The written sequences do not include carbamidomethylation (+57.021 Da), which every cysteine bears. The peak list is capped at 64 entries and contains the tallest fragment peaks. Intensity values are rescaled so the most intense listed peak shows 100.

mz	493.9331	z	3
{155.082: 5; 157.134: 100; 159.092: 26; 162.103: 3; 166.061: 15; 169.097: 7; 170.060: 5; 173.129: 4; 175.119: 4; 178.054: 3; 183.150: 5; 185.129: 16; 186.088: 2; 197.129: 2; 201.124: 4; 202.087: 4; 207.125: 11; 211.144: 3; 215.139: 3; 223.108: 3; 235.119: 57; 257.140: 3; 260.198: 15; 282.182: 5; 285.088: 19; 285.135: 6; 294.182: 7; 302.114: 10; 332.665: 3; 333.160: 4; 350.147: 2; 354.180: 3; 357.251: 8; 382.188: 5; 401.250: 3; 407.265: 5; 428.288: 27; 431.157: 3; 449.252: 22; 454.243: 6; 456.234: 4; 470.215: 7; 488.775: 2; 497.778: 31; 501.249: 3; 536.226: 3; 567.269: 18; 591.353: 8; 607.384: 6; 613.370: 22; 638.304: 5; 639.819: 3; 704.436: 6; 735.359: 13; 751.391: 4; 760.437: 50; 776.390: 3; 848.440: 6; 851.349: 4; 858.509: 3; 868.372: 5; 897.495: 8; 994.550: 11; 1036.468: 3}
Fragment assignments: {"y_2 +IK": 260.198, "y_4 +PA": 428.288, "y_6 +GQ": 613.370, "y_7 +F": 760.437, "y_8 +H": 897.495, "y_8²⁺": 449.252, "y_9 +P": 994.550, "y_9²⁺": 497.778, "b_2 +AI": 185.129, "y_11-NH3²⁺": 639.819, "a_2": 157.134, "internal PA": 169.097, "internal GQ": 186.088, "internal PH-CO": 207.125, "internal PH": 235.119, "internal HF-CO": 257.140, "internal PAI": 282.182, "internal HF": 285.135, "internal WD": 302.114, "internal DPH": 350.147, "internal GQPA": 354.180, "internal PHF": 382.188, "internal HFGQ": 470.215, "internal WDPH": 536.226, "internal PHFGQ": 567.269, "imm(W)": 159.092}
Possible identities:
- AIWDPHFGQPAIK (65%)
- AIWDPHFGQPALK (35%)

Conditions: Enzyme used for proteolysis: trypsin. Acquisition instrument: Q Exactive.